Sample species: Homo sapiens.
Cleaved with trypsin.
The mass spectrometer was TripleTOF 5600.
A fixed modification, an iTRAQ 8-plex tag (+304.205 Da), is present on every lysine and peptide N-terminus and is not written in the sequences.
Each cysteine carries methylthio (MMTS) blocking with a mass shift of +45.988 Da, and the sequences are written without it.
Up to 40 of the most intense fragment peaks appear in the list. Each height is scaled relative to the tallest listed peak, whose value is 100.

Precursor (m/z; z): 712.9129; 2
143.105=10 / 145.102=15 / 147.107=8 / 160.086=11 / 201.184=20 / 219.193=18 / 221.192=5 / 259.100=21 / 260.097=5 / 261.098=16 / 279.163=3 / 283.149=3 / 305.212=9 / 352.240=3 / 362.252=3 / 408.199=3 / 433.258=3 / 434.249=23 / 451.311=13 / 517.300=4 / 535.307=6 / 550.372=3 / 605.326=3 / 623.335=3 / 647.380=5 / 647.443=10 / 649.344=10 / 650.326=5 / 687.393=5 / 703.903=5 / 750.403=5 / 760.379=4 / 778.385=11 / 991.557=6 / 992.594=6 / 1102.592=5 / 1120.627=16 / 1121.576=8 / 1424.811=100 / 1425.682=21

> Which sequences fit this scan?
1. ETNEPVK: probable

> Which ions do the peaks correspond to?
1424.811 = parent+ | 434.249 = b1+ | 451.311 = y1+ | 778.385 = b4+ | 647.443 = y3+ | 649.344 = b3+ | 305.212 = tag ion | 535.307 = b2+ | 991.557 = y6+ | 703.903 = parent-H2O++ | 517.300 = b2-H2O+ | 760.379 = b4-H2O+

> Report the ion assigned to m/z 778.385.
m/z 778.385 represents b4+, namely the first 4 residues (ETNE), charge 1+.

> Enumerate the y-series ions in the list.
y1, y3 and y6.

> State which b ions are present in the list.
b1, b2, b3 and b4.